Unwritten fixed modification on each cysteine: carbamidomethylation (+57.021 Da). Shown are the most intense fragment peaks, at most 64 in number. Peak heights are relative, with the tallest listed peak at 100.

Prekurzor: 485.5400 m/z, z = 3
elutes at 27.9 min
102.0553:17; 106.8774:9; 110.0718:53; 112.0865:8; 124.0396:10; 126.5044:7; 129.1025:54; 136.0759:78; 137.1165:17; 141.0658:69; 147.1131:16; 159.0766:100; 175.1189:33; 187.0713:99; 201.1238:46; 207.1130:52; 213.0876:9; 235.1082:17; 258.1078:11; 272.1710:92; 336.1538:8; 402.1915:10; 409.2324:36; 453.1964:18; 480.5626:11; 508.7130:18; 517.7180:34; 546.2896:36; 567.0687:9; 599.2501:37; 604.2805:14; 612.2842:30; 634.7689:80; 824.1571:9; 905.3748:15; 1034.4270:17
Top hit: GEAYEDDEHHPR
Reliability: strong, 90%
Close rivals: none
PTMs: none; Molecular formula: C60H83N19O24; Explained intensity: 71%; Backbone bonds with an ion: 8 of 11; Source protein: DnaJ homolog subfamily A member 1 (DNAJA1, P31689); Residues the ladder does not order: G1-E2, D6-E8
Identified fragments: 159.0766 a2; 187.0713 b2; 272.1710 y2; 634.7689 y10(2+); 136.0759 Y immonium; 110.0718 H immonium; 207.1130 internal AY-28; 599.2501 y9(2+); 546.2896 y4; 409.2324 y3; 517.7180 y8(2+); 175.1189 y1; 508.7130 y8-18(2+); 453.1964 y7(2+); 1034.4270 y8; 235.1082 internal AY; 102.0553 E immonium; 258.1078 b3; 112.0865 R-17 immonium

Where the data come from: Derived from Homo sapiens. Conditions of this sample: material: prostate tissue, FFPE radical prostatectomy; method: Super-SILAC spike-in standard, Q Exactive; extract: whole cell protein extract, FASP digest, SAX fractionation. Spectra were acquired by HCD fragmentation.